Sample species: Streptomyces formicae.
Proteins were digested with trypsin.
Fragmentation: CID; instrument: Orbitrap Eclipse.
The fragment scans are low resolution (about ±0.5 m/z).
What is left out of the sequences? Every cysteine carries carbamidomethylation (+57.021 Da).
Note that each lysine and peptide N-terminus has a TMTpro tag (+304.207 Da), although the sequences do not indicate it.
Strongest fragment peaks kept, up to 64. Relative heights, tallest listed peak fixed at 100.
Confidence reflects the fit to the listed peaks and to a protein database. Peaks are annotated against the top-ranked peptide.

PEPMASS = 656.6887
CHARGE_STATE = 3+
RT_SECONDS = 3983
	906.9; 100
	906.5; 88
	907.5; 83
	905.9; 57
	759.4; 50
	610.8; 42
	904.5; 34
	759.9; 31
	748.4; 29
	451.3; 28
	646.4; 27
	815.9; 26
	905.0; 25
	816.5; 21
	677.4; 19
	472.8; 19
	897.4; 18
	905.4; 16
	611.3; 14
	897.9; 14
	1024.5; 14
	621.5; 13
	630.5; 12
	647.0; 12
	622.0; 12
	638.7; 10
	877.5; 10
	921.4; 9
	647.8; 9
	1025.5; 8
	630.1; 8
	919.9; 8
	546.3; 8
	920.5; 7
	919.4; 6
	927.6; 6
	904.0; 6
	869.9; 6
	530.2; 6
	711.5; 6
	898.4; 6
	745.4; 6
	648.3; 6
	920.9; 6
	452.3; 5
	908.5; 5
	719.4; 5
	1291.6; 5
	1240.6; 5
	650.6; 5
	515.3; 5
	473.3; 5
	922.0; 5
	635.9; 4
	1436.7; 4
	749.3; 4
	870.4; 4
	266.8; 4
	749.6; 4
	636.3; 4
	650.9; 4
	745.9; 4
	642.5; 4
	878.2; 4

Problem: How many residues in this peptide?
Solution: Residue count: 14.

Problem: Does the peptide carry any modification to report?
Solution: No reportable modification.

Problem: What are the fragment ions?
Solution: 451.3 is y3 +LYR; 677.4 is y5 +PE; 748.4 is y6 +A; 877.5 is y7 +E; 1024.5 is y8 +F; 1240.6 is y10 +SE; 1436.7 is y12 +PV; 719.4 is y12^2; 266.8 is b2^2 +AR; 472.8 is b6^2; 546.3 is b7^2 +F; 610.8 is b8^2 +E; 1291.6 is b9 +A; 646.4 is b9^2; 759.4 is b11^2 +PE; 815.9 is b12^2 +L; 897.4 is b13^2 +Y; 515.3 is b2-NH3; 711.5 is b4-NH3; 927.6 is b6-NH3; 452.3 is y3 iso1; 749.3 is y6 iso1; 1025.5 is y8 iso1

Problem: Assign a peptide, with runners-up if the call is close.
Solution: ARPVSEFEAPELYR
ID confidence: 99%

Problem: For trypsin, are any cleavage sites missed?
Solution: Missed cleavages: none.

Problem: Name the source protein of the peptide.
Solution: Protease HtpX homolog (htpX, A0A291QE47), residues 61 to 74.